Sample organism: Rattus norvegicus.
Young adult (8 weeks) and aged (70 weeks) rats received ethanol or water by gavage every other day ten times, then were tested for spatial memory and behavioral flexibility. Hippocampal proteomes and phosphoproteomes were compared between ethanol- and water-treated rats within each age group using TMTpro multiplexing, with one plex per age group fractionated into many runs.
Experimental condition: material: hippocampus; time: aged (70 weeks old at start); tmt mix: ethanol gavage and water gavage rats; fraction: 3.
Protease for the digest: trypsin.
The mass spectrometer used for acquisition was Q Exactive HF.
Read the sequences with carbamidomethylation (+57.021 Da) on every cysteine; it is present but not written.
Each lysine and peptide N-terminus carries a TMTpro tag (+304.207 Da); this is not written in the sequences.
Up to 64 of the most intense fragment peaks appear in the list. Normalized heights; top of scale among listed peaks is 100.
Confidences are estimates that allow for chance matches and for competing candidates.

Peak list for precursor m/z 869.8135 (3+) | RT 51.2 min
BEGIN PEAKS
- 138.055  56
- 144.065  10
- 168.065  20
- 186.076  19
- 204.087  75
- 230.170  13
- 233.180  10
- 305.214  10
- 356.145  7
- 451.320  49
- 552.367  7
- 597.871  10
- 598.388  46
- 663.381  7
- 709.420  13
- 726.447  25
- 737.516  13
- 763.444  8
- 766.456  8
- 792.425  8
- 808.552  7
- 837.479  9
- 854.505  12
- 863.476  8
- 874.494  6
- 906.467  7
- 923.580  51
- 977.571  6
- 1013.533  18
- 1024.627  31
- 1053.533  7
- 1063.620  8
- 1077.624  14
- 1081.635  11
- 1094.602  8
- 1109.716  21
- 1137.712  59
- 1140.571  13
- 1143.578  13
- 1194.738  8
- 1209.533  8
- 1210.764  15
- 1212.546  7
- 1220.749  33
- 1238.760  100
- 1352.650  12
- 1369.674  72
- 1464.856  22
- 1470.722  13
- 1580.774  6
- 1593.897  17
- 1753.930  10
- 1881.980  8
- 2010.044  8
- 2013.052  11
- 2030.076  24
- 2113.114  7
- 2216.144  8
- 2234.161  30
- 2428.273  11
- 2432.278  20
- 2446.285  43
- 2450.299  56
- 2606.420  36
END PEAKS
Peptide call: KADTLTPEECQQFK (0.99)
Chemical formula: C96[13C]21H190N22[15N]6O35S; Calculated mass: 2606.4196 Da; Precursor error: -0.3 ppm; Matched intensity: 52%; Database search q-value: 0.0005; Precursor neutral mass: 2606.419 Da
Peak annotations:
305.214 tag ion
356.145 int(PEE)
451.320 y1
598.388 y2
709.420 y3-NH3
726.447 y3
737.516 b1
808.552 b2
837.479 y4-NH3
854.505 y4
923.580 b3
1024.627 b4
1109.716 a5
1137.712 b5
1143.578 y6
1210.764 a6
1220.749 b6-H2O
1238.760 b6
1352.650 y8-NH3
1369.674 y8
1464.856 b8
1470.722 y9
1593.897 b9
1753.930 b10
1881.980 b11
2010.044 b12